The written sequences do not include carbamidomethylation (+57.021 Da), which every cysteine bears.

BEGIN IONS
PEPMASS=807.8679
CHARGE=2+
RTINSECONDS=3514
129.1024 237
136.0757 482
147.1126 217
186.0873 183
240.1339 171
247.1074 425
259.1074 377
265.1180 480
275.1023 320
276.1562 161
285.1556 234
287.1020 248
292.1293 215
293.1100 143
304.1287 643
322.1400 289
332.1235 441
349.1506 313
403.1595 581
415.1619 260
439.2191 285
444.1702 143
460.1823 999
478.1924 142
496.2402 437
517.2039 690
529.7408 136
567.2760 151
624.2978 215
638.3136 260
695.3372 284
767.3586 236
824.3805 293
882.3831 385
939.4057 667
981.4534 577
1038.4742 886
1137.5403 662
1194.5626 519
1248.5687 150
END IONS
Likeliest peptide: unknown

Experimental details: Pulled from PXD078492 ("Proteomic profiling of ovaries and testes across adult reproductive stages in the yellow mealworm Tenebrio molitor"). Origin (species): Tenebrio molitor. Recorded for this sample: material: ovary; time: 1 days post-eclosion. The protease here was trypsin. How were the spectra acquired? On Q Exactive HF, using HCD.